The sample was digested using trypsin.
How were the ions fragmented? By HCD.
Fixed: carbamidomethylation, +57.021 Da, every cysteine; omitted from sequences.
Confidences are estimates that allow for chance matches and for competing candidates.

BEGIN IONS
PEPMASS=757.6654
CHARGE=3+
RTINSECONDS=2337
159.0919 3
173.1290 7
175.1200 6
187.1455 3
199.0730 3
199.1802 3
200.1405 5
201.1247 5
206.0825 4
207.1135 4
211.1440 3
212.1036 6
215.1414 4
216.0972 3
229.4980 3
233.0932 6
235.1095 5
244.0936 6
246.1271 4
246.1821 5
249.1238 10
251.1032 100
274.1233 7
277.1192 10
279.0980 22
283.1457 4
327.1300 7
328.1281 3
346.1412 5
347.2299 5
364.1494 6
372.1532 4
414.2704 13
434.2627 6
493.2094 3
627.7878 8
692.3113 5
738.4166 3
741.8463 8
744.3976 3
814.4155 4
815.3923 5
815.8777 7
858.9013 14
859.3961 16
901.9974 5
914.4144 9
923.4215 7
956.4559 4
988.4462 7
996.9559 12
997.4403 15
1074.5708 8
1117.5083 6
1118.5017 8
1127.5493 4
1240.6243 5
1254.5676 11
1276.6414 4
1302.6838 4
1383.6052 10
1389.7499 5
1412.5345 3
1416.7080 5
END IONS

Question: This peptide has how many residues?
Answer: It contains 18 residues.

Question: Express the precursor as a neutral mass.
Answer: By the relation M = (m/z − 1.00728) × 3, M is 2269.974 Da.

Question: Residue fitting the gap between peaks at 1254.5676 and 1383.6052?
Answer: They sit 129.0376 apart, and that matches glutamate (E) (residue mass 129.0426).

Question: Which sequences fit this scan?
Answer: DYFESFVEHEDEYFSTVK, 99%

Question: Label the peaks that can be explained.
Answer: 173.1290 is int(TV-CO); 201.1247 is int(TV); 207.1135 is int(SF-CO); 235.1095 is int(SF); 246.1821 is y2; 249.1238 is int(FE-CO); 251.1032 is a2; 277.1192 is int(FE); 279.0980 is b2; 346.1412 is int(FES-H2O); 347.2299 is y3; 364.1494 is int(FES); 434.2627 is y4; 627.7878 is y10++; 692.3113 is y11++; 741.8463 is y12++; 744.3976 is y6; 858.9013 is y14++; 859.3961 is y14++ isotope; 914.4144 is y15-H2O++; 923.4215 is y15++; 996.9559 is y16++; 1117.5083 is y9; 1118.5017 is y9 isotope; 1254.5676 is y10; 1383.6052 is y11